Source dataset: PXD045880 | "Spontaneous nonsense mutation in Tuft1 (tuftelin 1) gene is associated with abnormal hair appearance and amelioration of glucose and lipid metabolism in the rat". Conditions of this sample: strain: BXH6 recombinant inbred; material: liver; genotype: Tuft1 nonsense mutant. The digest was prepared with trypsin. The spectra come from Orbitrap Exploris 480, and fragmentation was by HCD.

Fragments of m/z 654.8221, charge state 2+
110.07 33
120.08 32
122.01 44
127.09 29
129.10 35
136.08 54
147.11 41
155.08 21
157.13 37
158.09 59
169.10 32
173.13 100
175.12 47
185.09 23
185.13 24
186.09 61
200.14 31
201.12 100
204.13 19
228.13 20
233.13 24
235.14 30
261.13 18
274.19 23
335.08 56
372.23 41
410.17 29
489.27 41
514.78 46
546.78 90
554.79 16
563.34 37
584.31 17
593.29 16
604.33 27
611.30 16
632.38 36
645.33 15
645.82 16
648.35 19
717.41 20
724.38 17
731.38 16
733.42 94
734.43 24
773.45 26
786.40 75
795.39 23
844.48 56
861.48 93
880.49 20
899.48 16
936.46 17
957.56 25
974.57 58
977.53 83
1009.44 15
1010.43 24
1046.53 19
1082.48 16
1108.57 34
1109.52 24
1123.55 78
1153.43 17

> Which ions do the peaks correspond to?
{"175.12": "y1 +R", "274.19": "y2 +V", "632.38": "y6", "733.42": "y7 +T", "861.48": "y8 +Q", "974.57": "y9 +L", "1123.55": "y10 +C[Methylthio]", "186.09": "b2 +NA", "335.08": "b3 +C[Methylthio]", "158.09": "a2", "645.82": "parent-18(2+)"}

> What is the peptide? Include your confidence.
* NAC[Methylthio]LQTSSLAVR | very strong